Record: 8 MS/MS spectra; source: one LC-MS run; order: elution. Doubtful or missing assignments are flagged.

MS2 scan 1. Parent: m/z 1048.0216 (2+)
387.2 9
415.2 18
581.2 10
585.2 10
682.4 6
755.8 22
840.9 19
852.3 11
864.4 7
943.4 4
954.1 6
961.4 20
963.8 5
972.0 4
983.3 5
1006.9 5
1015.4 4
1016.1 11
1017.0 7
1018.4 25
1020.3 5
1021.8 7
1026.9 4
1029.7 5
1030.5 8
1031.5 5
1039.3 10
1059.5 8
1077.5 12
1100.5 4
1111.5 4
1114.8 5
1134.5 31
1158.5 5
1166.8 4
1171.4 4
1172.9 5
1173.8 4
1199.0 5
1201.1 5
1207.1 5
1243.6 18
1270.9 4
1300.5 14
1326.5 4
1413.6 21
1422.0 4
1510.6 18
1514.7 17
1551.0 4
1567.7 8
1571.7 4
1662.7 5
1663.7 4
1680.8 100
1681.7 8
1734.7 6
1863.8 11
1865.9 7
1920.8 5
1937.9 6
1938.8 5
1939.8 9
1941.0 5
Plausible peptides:
  [+229.1629]-GQP[+15.9949]GPP[+15.9949]GPQGPP[+15.9949]GIGYEGR (medium, 75%)
Ions assigned:
387.2 9 a2
415.2 18 b2
581.2 10 y5
585.2 10 b4
682.4 6 b5
755.8 22 y15^2
840.9 19 y17^2
852.3 11 b7
864.4 7 y8
943.4 4 y9-H2O
954.1 6 ?
961.4 20 y9
963.8 5 ?
972.0 4 ?
983.3 5 ?
1006.9 5 ?
1015.4 4 ?
1016.1 11 ?
1017.0 7 ?
1018.4 25 y10
1020.3 5 ?
1021.8 7 ?
1026.9 4 ?
1029.7 5 ?
1030.5 8 ?
1031.5 5 ?
1039.3 10 ?
1059.5 8 b9-H2O
1077.5 12 b9
1100.5 4 ?
1111.5 4 ?
1114.8 5 ?
1134.5 31 b10
1158.5 5 ?
1166.8 4 ?
1171.4 4 ?
1172.9 5 ?
1173.8 4 ?
1199.0 5 ?
1201.1 5 ?
1207.1 5 ?
1243.6 18 y12
1270.9 4 ?
1300.5 14 y13
1326.5 4 ?
1413.6 21 y14
1422.0 4 ?
1510.6 18 y15
1514.7 17 b14
1551.0 4 ?
1567.7 8 y16
1571.7 4 b15
1662.7 5 y17-H2O
1663.7 4 ?
1680.8 100 y17
1681.7 8 y17 isotope
1734.7 6 b16
1863.8 11 b17
1865.9 7 ?
1920.8 5 b18
1937.9 6 ?
1938.8 5 ?
1939.8 9 ?
1941.0 5 ?

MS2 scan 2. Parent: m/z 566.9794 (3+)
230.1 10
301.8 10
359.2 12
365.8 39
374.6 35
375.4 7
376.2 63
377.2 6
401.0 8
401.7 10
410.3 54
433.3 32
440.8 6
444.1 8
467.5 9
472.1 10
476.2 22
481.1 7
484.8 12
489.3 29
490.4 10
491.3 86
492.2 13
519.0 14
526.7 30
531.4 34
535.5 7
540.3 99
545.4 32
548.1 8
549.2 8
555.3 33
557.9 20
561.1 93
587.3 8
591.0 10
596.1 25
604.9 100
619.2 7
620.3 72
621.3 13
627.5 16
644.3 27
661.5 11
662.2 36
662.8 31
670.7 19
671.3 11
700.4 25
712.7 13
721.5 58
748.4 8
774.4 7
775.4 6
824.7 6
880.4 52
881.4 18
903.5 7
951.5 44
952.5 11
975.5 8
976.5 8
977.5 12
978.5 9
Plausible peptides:
  SGLTSLHLAAQEDK[+229.1629] (high, 99%)
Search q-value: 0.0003
Organism: Homo sapiens
Ions assigned:
230.1 10 a3
301.8 10 ?
359.2 12 b4
365.8 39 ?
374.6 35 y4^2
375.4 7 ?
376.2 63 y1
377.2 6 y1 isotope
401.0 8 ?
401.7 10 ?
410.3 54 y5^2
433.3 32 ?
440.8 6 b9^2
444.1 8 ?
467.5 9 ?
472.1 10 ?
476.2 22 b10^2
481.1 7 ?
484.8 12 ?
489.3 29 ?
490.4 10 ?
491.3 86 y2
492.2 13 y2 isotope
519.0 14 y12^3
526.7 30 ?
531.4 34 b11-H2O^2
535.5 7 ?
540.3 99 b11^2
545.4 32 ?
548.1 8 ?
549.2 8 ?
555.3 33 ?
557.9 20 ?
561.1 93 parent-H2O^3
587.3 8 ?
591.0 10 ?
596.1 25 ?
604.9 100 b12^2
619.2 7 ?
620.3 72 y3
621.3 13 y3 isotope
627.5 16 y9^2
644.3 27 ?
661.5 11 ?
662.2 36 b13^2
662.8 31 ?
670.7 19 y10^2
671.3 11 ?
700.4 25 ?
712.7 13 ?
721.5 58 y11^2
748.4 8 y4
774.4 7 ?
775.4 6 ?
824.7 6 ?
880.4 52 b9
881.4 18 b9 isotope
903.5 7 ?
951.5 44 b10
952.5 11 b10 isotope
975.5 8 ?
976.5 8 ?
977.5 12 ?
978.5 9 ?

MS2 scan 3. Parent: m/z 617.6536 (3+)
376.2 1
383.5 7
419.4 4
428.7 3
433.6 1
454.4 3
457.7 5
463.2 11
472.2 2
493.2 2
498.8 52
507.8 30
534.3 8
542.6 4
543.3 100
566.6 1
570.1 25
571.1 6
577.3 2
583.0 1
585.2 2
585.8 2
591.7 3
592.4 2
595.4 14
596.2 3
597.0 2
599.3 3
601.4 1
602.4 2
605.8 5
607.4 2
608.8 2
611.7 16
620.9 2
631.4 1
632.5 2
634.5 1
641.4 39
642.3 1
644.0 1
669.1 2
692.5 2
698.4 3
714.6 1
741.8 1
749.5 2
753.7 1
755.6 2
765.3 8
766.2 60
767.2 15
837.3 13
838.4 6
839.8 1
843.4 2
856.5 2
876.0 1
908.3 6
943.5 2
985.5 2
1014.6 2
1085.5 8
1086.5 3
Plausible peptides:
  [+229.1629]-VQAAVGTSAAPVPSDN[+0.9840]H (fairly high, 90%)
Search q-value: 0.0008
Organism: Homo sapiens
Ions assigned:
376.2 1 ?
383.5 7 ?
419.4 4 y8^2
428.7 3 ?
433.6 1 ?
454.4 3 ?
457.7 5 ?
463.2 11 b8-H2O^2
472.2 2 ?
493.2 2 ?
498.8 52 ?
507.8 30 b9^2
534.3 8 b10-H2O^2
542.6 4 ?
543.3 100 b10^2
566.6 1 ?
570.1 25 y5
571.1 6 y5 isotope
577.3 2 ?
583.0 1 ?
585.2 2 ?
585.8 2 ?
591.7 3 b11^2
592.4 2 ?
595.4 14 ?
596.2 3 ?
597.0 2 ?
599.3 3 b4
601.4 1 ?
602.4 2 ?
605.8 5 ?
607.4 2 ?
608.8 2 ?
611.7 16 parent-H2O^3
620.9 2 ?
631.4 1 ?
632.5 2 ?
634.5 1 ?
641.4 39 b12^2
642.3 1 ?
644.0 1 ?
669.1 2 ?
692.5 2 ?
698.4 3 b5
714.6 1 ?
741.8 1 ?
749.5 2 ?
753.7 1 ?
755.6 2 ?
765.3 8 ?
766.2 60 y7
767.2 15 y7 isotope
837.3 13 y8
838.4 6 ?
839.8 1 ?
843.4 2 ?
856.5 2 ?
876.0 1 ?
908.3 6 y9
943.5 2 ?
985.5 2 ?
1014.6 2 ?
1085.5 8 b10
1086.5 3 b10 isotope

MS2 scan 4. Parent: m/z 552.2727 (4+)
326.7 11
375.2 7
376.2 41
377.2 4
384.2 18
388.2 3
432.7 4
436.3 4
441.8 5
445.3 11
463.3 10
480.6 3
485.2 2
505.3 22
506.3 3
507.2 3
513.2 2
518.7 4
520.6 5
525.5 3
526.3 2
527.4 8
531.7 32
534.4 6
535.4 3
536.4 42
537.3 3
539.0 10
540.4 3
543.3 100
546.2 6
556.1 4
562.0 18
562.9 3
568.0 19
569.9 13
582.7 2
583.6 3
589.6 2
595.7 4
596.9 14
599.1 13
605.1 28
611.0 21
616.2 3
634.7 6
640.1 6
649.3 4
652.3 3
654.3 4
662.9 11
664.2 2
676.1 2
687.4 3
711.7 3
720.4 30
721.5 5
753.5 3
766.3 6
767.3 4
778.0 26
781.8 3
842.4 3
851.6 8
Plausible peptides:
  YPIEHGIITNWDDM[+15.9949]EK[+229.1629] (high, 98%)
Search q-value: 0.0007
Ions assigned:
326.7 11 y3^2
375.2 7 ?
376.2 41 y1
377.2 4 y1 isotope
384.2 18 y4^2
388.2 3 ?
432.7 4 ?
436.3 4 ?
441.8 5 ?
445.3 11 ?
463.3 10 ?
480.6 3 ?
485.2 2 ?
505.3 22 y2
506.3 3 y2 isotope
507.2 3 ?
513.2 2 ?
518.7 4 ?
520.6 5 ?
525.5 3 ?
526.3 2 ?
527.4 8 ?
531.7 32 ?
534.4 6 ?
535.4 3 ?
536.4 42 ?
537.3 3 ?
539.0 10 ?
540.4 3 ?
543.3 100 ?
546.2 6 ?
556.1 4 ?
562.0 18 ?
562.9 3 ?
568.0 19 ?
569.9 13 b10^2
582.7 2 ?
583.6 3 ?
589.6 2 ?
595.7 4 ?
596.9 14 ?
599.1 13 ?
605.1 28 ?
611.0 21 ?
616.2 3 ?
634.7 6 ?
640.1 6 ?
649.3 4 ?
652.3 3 y3
654.3 4 ?
662.9 11 b11^2
664.2 2 ?
676.1 2 ?
687.4 3 ?
711.7 3 ?
720.4 30 b12^2
721.5 5 ?
753.5 3 ?
766.3 6 ?
767.3 4 ?
778.0 26 b13^2
781.8 3 ?
842.4 3 ?
851.6 8 ?

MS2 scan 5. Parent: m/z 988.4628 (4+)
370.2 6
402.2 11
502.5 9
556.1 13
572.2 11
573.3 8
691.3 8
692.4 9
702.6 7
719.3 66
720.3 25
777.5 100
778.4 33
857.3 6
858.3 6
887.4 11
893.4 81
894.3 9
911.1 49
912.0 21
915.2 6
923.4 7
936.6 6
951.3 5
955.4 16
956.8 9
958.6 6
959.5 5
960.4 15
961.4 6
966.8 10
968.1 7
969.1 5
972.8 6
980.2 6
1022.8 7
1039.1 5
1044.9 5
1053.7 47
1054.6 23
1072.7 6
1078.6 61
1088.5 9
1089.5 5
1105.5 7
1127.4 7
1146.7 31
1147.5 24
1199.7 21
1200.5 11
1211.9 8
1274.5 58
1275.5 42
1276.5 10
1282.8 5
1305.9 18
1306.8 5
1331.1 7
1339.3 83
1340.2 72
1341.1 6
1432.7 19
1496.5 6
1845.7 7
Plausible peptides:
  [+229.1629]-GDP[+15.9949]GFP[+15.9949]GAQGEP[+15.9949]GSQGEP[+15.9949]GDPGLP[+15.9949]GPP[+15.9949]GLSIGDGDQRR (very low, 30%)
Ions assigned:
370.2 6 ?
402.2 11 b2 or y7^2
502.5 9 y9^2
556.1 13 ?
572.2 11 b4
573.3 8 ?
691.3 8 a5
692.4 9 y13^2
702.6 7 ?
719.3 66 b5
720.3 25 b5 isotope
777.5 100 y15^2
778.4 33 ?
857.3 6 ?
858.3 6 ?
887.4 11 y27-H2O^3 or y27-NH3^3
893.4 81 y27^3
894.3 9 ?
911.1 49 y18^2
912.0 21 ?
915.2 6 ?
923.4 7 b17^2
936.6 6 ?
951.3 5 ?
955.4 16 y29^3
956.8 9 ?
958.6 6 ?
959.5 5 ?
960.4 15 b8
961.4 6 b8 isotope
966.8 10 ?
968.1 7 ?
969.1 5 ?
972.8 6 ?
980.2 6 ?
1022.8 7 ?
1039.1 5 ?
1044.9 5 ?
1053.7 47 y21^2
1054.6 23 ?
1072.7 6 ?
1078.6 61 y33^3
1088.5 9 b9
1089.5 5 b9 isotope
1105.5 7 b21-H2O^2
1127.4 7 ?
1146.7 31 y23^2
1147.5 24 ?
1199.7 21 b23^2
1200.5 11 ?
1211.9 8 ?
1274.5 58 b11
1275.5 42 b11 isotope
1276.5 10 ?
1282.8 5 y26^2
1305.9 18 ?
1306.8 5 ?
1331.1 7 ?
1339.3 83 y27^2
1340.2 72 ?
1341.1 6 ?
1432.7 19 ?
1496.5 6 ?
1845.7 7 b17

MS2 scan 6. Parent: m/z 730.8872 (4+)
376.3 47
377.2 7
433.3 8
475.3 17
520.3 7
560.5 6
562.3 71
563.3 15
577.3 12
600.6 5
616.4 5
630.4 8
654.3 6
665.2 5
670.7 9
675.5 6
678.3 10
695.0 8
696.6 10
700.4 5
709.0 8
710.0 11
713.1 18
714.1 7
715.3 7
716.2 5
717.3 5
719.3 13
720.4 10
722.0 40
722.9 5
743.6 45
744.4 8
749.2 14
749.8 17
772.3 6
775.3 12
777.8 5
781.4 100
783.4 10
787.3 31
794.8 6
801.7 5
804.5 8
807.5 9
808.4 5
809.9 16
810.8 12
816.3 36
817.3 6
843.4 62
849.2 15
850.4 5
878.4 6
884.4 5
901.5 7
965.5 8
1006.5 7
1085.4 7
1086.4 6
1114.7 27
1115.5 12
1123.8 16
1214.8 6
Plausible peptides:
  TEIDK[+229.1629]PSQMQVTDVQDNSISVK[+229.1629] (fairly high, 90%)
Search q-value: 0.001
Organism: Homo sapiens
Ions assigned:
376.3 47 y1
377.2 7 y1 isotope
433.3 8 ?
475.3 17 y2
520.3 7 ?
560.5 6 ?
562.3 71 y3
563.3 15 y3 isotope
577.3 12 ?
600.6 5 ?
616.4 5 ?
630.4 8 b9^2
654.3 6 ?
665.2 5 ?
670.7 9 ?
675.5 6 y4
678.3 10 ?
695.0 8 ?
696.6 10 ?
700.4 5 ?
709.0 8 y11-H2O^2
710.0 11 ?
713.1 18 ?
714.1 7 ?
715.3 7 ?
716.2 5 ?
717.3 5 ?
719.3 13 ?
720.4 10 ?
722.0 40 ?
722.9 5 ?
743.6 45 b11^2
744.4 8 ?
749.2 14 ?
749.8 17 ?
772.3 6 ?
775.3 12 ?
777.8 5 ?
781.4 100 ?
783.4 10 ?
787.3 31 ?
794.8 6 ?
801.7 5 ?
804.5 8 ?
807.5 9 ?
808.4 5 ?
809.9 16 ?
810.8 12 ?
816.3 36 b5
817.3 6 b5 isotope
843.4 62 b13-H2O^2 or b13-NH3^2
849.2 15 ?
850.4 5 ?
878.4 6 ?
884.4 5 ?
901.5 7 b14^2
965.5 8 b15^2
1006.5 7 ?
1085.4 7 ?
1086.4 6 ?
1114.7 27 b18-H2O^2
1115.5 12 ?
1123.8 16 b18^2
1214.8 6 ?

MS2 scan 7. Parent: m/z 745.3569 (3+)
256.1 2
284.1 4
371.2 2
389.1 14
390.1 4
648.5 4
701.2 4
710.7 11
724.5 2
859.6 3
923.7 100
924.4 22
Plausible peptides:
  [+229.1629]-ASYDVSDSGQLEHVQPWS (low, 60%)
Ions assigned:
256.1 2 ?
284.1 4 ?
371.2 2 ?
389.1 14 y3
390.1 4 y3 isotope
648.5 4 ?
701.2 4 ?
710.7 11 ?
724.5 2 ?
859.6 3 b14^2
923.7 100 b15^2
924.4 22 ?

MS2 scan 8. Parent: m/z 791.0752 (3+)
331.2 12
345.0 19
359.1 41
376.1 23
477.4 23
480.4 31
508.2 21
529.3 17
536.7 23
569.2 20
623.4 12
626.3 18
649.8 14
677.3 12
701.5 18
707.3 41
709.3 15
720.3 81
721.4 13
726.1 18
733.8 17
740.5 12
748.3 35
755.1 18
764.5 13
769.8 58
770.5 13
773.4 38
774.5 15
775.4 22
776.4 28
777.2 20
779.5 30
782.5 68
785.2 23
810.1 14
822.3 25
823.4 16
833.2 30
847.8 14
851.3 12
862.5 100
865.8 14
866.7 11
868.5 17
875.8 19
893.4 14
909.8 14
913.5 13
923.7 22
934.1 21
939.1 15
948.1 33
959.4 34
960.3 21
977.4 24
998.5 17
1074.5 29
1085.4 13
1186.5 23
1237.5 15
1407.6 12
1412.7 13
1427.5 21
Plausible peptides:
  ERVEAVNMAEGIIHDTETK[+229.1629] (medium, 65%)
Ions assigned:
331.2 12 ?
345.0 19 ?
359.1 41 ?
376.1 23 y1
477.4 23 y2
480.4 31 y6^2
508.2 21 ?
529.3 17 ?
536.7 23 y7^2
569.2 20 ?
623.4 12 ?
626.3 18 ?
649.8 14 ?
677.3 12 ?
701.5 18 ?
707.3 41 y4
709.3 15 ?
720.3 81 ?
721.4 13 ?
726.1 18 ?
733.8 17 ?
740.5 12 ?
748.3 35 y18^3
755.1 18 ?
764.5 13 ?
769.8 58 ?
770.5 13 ?
773.4 38 ?
774.5 15 ?
775.4 22 b14^2
776.4 28 ?
777.2 20 ?
779.5 30 ?
782.5 68 ?
785.2 23 parent-H2O^3
810.1 14 ?
822.3 25 y5
823.4 16 y5 isotope
833.2 30 ?
847.8 14 ?
851.3 12 ?
862.5 100 ?
865.8 14 ?
866.7 11 ?
868.5 17 ?
875.8 19 ?
893.4 14 ?
909.8 14 ?
913.5 13 ?
923.7 22 ?
934.1 21 ?
939.1 15 b17-H2O^2
948.1 33 b17^2
959.4 34 y6
960.3 21 y6 isotope
977.4 24 ?
998.5 17 b18^2
1074.5 29 ?
1085.4 13 ?
1186.5 23 b11
1237.5 15 ?
1407.6 12 ?
1412.7 13 b13
1427.5 21 ?

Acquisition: Sample from Homo sapiens. Brain capillaries lysed in DDM buffer, sonicated, reduced/alkylated, TCA-precipitated, LysC/trypsin digested, TMT 10-plex labelled, pooled, high-pH reversed-phase fractionated into 8 fractions; LC-MS2/MS3 on Orbitrap Fusion. Protease: trypsin. Mass spectrometer Orbitrap Fusion, fragmentation CID. Fragment m/z values are accurate only to about 0.5.